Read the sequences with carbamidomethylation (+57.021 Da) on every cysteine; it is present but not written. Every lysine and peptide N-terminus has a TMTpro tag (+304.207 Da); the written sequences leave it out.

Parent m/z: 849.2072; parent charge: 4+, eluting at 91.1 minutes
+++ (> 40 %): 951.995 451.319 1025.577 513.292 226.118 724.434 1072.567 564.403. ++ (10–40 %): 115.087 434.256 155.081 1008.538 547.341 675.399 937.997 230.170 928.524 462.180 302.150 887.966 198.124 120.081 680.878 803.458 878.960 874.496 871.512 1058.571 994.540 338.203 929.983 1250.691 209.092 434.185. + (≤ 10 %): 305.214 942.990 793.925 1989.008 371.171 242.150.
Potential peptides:
* ELQQAQTTRPESTQIQPQPGFCIK [99%]
Mods: only the fixed ones | Elemental formula: C135[13C]14H243N37[15N]4O46S | Calculated monoisotopic mass: 3392.8008 Da | Cleavages seen: 16 of 23 | Source protein: PIH1 domain-containing protein 1 (PIH1D1, Q9NWS0) | Residues: 34-57 | Organism: Homo sapiens | Residues the ladder does not order: Q6-R9, P10-E11, S12-T13, P17-Q18, G20-F21
Peak annotations: y1 (451.32), y2 (564.40), y3 (724.43), y5 (928.52), y6 (1025.58), y6++ (513.29), y8 (1250.69), b1 (434.26), b2 (547.34), b3 (675.40), b4 (803.46), b5 (874.50), b9++ (680.88), b11++ (793.93), b13++ (887.97), b14++ (952.00), b15++ (1008.54), b16++ (1072.57), b13-H2O++ (878.96), b14-H2O++ (942.99), internal PG (155.08), internal QP-CO (198.12), internal QP (226.12), internal LQ (242.15), internal PGF (302.15), internal PGFC (462.18), imm(F) (120.08), intact tag (305.21)

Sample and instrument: The sample is from Homo sapiens. Digestion of the proteins employed trypsin. MS2 spectra: HCD, acquired on Orbitrap Exploris 480.